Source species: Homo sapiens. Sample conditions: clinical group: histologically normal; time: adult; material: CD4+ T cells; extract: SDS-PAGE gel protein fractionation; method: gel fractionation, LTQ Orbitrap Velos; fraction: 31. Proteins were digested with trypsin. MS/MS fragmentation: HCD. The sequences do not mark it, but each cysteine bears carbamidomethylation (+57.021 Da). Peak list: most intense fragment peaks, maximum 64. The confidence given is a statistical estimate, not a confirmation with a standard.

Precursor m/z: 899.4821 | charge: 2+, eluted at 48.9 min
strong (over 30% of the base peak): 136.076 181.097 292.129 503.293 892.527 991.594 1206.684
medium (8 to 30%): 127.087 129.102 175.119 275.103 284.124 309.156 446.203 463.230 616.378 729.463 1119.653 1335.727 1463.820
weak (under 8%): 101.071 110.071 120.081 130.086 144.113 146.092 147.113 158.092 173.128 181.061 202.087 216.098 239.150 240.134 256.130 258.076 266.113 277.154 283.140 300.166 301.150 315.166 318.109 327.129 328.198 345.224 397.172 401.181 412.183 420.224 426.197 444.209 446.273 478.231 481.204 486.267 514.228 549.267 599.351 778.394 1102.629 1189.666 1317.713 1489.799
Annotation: 175.119 y1+ | 345.224 y3+ | 446.273 y4+ | 503.293 y5+ | 616.378 y6+ | 729.463 y7+ | 892.527 y8+ | 991.594 y9+ | 1119.653 y10+ | 1206.684 y11+ | 1335.727 y12+ | 1463.820 y13+ | 463.230 b3+ | 158.092 y1-NH3+ | 328.198 y3-NH3+ | 486.267 y5-NH3+ | 599.351 y6-NH3+ | 1102.629 y10-NH3+ | 1189.666 y11-NH3+ | 1317.713 y12-H2O+ | 318.109 b2-NH3+ | 446.203 b3-NH3+ | 216.098 int SQ | 277.154 int YL | 315.166 int SQV | 444.209 int ESQV | 478.231 int SQVY | 101.071 imm Q | 136.076 imm Y
Best candidate: [Carbamyl]-YQKESQVYLLGTGLR (70%); else YQK[Carbamyl]ESQVYLLGTGLR (30%)
Same sequence; the site is what is uncertain.
Organism: Homo sapiens
Observed mass: 1796.950 Da